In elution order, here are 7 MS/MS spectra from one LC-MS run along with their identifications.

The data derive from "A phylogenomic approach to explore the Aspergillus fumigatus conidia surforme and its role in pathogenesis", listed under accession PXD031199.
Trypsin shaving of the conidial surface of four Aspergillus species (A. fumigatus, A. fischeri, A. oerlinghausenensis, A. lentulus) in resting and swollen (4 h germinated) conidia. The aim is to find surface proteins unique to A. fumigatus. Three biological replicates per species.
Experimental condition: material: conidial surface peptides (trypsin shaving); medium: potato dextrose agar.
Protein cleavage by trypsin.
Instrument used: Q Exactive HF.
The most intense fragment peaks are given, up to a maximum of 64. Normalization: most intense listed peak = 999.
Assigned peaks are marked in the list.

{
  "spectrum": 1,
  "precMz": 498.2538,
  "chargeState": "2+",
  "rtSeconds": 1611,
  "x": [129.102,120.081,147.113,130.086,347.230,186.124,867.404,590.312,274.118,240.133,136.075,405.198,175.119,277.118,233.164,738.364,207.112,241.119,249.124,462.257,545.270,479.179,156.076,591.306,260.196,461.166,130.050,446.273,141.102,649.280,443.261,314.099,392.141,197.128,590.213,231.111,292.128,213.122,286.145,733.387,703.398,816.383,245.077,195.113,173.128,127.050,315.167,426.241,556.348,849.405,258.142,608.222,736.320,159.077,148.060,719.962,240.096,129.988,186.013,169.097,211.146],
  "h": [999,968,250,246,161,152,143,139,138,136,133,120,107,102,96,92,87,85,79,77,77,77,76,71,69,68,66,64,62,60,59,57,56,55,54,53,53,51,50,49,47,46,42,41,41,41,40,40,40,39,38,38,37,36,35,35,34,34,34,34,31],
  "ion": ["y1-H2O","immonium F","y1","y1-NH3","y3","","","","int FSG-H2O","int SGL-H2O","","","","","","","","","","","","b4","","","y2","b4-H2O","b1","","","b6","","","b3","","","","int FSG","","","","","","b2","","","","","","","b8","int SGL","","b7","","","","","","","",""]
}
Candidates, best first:
  [+42.0106]-SDFSGLSLK (high)

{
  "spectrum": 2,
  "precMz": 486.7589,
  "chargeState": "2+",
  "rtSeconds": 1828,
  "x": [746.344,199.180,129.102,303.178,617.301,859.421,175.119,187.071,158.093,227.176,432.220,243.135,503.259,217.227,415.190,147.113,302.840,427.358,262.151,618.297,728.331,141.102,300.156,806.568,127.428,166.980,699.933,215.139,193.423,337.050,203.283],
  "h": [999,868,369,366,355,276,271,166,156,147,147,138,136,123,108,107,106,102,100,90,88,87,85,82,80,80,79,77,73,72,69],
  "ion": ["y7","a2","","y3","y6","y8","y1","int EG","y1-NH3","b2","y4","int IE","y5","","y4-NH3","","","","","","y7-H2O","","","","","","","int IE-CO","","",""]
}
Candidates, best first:
  IIENAEGAR (high)

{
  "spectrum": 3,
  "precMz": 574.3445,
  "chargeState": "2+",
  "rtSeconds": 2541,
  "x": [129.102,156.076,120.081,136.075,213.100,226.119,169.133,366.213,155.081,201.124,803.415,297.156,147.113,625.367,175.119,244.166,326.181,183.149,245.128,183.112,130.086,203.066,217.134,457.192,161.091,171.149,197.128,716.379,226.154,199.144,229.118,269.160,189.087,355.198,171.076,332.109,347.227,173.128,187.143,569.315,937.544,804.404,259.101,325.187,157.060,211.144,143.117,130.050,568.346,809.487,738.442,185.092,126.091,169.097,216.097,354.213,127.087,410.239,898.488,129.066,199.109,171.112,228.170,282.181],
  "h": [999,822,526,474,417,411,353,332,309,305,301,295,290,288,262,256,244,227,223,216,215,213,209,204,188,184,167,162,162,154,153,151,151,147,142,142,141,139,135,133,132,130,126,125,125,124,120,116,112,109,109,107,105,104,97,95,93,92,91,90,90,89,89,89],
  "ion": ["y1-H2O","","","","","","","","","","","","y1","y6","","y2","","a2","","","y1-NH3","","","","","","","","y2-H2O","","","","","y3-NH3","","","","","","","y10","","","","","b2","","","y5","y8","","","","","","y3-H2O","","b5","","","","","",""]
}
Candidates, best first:
  LPGAALGPVQPK (high)

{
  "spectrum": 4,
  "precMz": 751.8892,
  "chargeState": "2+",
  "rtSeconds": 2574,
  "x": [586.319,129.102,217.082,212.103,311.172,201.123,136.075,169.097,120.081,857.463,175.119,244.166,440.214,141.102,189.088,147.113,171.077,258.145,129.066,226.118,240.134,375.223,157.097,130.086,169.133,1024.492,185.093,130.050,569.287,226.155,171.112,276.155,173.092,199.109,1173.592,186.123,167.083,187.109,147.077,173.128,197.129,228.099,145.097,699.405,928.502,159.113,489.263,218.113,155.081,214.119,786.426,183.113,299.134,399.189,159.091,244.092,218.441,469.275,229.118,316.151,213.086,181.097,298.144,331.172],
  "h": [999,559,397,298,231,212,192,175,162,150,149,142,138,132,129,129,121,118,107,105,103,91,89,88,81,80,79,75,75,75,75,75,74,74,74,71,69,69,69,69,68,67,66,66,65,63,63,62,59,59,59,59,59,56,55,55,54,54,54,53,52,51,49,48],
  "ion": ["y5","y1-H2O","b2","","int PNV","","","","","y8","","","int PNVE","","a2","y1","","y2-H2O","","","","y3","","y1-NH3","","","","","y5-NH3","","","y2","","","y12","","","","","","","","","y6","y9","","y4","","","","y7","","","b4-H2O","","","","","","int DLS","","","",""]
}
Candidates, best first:
  TDLSGTAASIPNVEK (high)

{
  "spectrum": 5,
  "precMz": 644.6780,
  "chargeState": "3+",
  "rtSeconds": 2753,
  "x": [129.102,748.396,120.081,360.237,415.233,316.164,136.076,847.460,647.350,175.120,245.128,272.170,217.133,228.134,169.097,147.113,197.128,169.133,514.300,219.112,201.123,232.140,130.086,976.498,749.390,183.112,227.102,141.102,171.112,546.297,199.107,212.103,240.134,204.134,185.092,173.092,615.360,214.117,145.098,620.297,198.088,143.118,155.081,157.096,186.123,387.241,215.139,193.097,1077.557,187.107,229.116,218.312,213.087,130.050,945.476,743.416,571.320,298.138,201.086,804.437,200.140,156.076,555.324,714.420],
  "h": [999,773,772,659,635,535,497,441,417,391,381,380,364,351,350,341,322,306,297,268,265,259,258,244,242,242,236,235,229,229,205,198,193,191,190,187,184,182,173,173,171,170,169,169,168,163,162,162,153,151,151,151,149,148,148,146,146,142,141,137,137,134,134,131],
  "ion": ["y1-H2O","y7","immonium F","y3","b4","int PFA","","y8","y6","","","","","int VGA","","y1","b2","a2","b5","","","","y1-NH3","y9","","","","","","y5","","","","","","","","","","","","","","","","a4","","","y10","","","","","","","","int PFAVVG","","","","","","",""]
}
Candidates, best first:
  VPFAVVGANTEVTTADGRK (high)

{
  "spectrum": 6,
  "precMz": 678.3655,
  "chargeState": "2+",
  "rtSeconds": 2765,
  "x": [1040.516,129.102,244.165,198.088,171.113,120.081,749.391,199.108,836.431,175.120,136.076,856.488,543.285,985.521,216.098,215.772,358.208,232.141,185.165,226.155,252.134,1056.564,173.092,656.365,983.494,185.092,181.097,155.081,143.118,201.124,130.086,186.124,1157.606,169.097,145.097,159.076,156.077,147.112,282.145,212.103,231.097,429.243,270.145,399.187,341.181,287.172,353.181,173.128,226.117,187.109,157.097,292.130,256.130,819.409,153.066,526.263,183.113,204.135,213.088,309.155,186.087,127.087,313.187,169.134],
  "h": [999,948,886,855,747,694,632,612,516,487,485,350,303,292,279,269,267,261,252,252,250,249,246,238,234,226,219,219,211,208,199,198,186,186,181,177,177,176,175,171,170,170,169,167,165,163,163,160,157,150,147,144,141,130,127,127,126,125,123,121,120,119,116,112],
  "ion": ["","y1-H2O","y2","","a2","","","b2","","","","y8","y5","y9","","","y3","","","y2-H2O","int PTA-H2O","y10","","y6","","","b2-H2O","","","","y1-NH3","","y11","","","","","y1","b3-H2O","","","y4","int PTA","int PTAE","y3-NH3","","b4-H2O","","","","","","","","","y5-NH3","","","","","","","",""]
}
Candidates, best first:
  TPTAESLLNANPK (fairly high)

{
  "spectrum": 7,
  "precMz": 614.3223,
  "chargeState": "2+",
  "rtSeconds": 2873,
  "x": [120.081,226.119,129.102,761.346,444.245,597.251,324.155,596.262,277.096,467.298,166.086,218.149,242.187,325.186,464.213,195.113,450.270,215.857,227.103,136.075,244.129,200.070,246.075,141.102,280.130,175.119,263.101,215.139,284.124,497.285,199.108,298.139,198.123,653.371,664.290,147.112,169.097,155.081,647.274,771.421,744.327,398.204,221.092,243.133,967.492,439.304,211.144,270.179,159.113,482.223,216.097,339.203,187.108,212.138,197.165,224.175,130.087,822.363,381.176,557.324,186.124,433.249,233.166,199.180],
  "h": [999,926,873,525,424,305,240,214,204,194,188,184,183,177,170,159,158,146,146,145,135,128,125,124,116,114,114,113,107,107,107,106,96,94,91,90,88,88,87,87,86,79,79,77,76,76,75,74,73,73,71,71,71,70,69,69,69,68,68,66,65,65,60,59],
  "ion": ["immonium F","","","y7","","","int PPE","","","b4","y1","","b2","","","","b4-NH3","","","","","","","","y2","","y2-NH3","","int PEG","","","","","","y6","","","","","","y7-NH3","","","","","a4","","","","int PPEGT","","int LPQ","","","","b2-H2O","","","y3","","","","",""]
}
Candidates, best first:
  KLPQPPEGTNF (high)